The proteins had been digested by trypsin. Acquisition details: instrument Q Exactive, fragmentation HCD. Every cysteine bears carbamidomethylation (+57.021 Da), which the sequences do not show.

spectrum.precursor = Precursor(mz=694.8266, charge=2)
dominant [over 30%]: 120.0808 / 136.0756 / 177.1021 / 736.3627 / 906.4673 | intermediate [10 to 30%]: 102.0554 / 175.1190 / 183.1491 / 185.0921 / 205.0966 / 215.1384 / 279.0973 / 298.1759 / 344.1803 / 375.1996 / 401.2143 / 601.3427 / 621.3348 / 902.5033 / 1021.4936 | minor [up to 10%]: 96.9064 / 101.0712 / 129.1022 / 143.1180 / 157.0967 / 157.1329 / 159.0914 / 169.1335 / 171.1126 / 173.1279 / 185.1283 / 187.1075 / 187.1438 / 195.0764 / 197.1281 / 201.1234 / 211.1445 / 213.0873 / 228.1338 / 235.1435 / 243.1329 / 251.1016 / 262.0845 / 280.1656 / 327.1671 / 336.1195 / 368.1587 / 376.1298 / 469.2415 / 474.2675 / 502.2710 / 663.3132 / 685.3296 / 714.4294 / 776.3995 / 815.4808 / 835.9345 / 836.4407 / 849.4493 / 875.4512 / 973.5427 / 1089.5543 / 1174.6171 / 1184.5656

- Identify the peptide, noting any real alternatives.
  GFYDGIDFVRAE 99%

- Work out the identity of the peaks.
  {"y3": 375.1996, "y4": 474.2675, "y5": 621.3348, "y6": 736.3627, "y7": 849.4493, "y8": 906.4673, "y9": 1021.4936, "y10": 1184.5656, "b2": 205.0966, "b3": 368.1587, "a2": 177.1021, "int GI-CO": 143.1180, "int GI": 171.1126, "int YD-CO": 251.1016, "int YD": 279.0973, "int YDG": 336.1195, "imm(E)": 102.0554, "imm(F)": 120.0808, "imm(Y)": 136.0756}

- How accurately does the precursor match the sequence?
  By calculation the m/z is 694.8277, which means an error of -1.6 ppm.